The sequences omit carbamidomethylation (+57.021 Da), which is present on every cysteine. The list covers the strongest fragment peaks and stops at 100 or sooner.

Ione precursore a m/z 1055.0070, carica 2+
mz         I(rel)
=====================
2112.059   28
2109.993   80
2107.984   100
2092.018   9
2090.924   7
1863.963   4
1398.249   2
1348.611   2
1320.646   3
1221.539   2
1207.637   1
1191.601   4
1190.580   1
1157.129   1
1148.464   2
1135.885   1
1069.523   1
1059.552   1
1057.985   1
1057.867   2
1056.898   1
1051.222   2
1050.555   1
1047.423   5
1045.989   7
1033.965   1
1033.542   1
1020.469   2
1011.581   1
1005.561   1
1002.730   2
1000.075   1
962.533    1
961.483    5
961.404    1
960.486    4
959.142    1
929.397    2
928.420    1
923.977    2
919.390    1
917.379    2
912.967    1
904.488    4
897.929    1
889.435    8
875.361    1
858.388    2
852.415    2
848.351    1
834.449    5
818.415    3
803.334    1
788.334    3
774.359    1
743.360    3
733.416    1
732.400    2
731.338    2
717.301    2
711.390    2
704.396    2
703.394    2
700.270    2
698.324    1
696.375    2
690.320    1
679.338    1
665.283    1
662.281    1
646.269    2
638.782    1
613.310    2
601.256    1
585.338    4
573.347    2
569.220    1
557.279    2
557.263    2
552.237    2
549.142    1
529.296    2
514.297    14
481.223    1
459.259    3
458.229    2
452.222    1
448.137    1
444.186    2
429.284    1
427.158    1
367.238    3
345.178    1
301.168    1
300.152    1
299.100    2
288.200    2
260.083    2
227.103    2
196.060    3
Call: LADASGDIDAFEATFAPELR
Posterior probability: 0.90
Monoisotopic mass: 2108.0062 Da | Precursor mass error: -3.2 ppm | Explained intensity: 10% | Backbone bonds with an ion: 10 of 19 | Protein match: Ferritin-like domain protein (CCNA_01806, A0A0H3CAC8) | Residues: 231-250 | Protein's organism: Caulobacter vibrioides | Observed mass: 2107.999 Da | Residues the ladder does not order: L1-D3, A4-S5, G6-I8, A10-F11, A13-T14, P17-E18, L19-R20
Labelled peaks: 288.200: y2, 514.297: y4, 585.338: y5, 732.400: y6, 904.488: y8, 1033.542: y9, 300.152: b3, 458.229: b5, 743.360: b8, 858.388: b9, 1045.989: prec-H2O^2+

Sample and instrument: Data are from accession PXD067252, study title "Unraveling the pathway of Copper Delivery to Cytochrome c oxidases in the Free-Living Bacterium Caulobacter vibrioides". The sample was obtained from Caulobacter vibrioides NA1000. Recorded for this sample: strain: NA1000; material: whole cells. The proteins were cleaved with trypsin. The measurements were made on timsTOF Pro.